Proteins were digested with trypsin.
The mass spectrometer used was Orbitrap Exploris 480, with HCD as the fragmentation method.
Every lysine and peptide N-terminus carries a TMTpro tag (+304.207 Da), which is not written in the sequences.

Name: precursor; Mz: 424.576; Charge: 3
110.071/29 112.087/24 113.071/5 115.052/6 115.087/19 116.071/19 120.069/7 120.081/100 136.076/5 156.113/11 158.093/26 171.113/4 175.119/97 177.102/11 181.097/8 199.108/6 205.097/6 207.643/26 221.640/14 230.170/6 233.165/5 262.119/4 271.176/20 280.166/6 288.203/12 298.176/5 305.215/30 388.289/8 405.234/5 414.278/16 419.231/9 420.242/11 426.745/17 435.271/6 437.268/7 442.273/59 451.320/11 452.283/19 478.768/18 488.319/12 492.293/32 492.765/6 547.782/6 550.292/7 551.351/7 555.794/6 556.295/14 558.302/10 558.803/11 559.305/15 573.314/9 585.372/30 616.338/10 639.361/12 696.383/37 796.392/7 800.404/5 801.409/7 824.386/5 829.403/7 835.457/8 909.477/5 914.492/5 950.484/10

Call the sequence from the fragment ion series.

Since the precursor at m/z 424.576 has charge 3+, its neutral mass is 1270.706 Da.

y ladder as read from the C-terminus, with water plus a proton (19.018) as the base:
y1 175.119: +156.101 = R
y2 288.203: +113.084 = L/I
y3 435.271: +147.068 = F
y4 492.293: +57.022 = G
y5 639.361: +147.068 = F
y6 696.383: +57.022 = G
Between the last y ion and the whole peptide (MH+): 575.33 = a mass that would fit D + R, after taking off the terminal +304.21

From these steps alone: {575.33}GFGFLR. I and L are not distinguished.

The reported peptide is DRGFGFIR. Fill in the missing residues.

575.33: (tmtpro)-DR, 575.335 by calculation
Its calculated mass is 1270.711 Da, and the precursor gives 1270.706.

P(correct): 99%
Fragment ions:
R-NH3 immonium	112.087
F immonium	120.081
y1-NH3	158.093
y1	175.119
internal GF-CO	177.102
internal GF	205.097
internal GFG	262.119
y2-NH3	271.176
y2	288.203
cleaved tag	305.215
b5^2	419.231
b1	420.242
y7^2	426.745
y3	435.271
y4	492.293
b6^2	492.765
b3-NH3	616.338
y5	639.361
y6	696.383
y7-NH3	835.457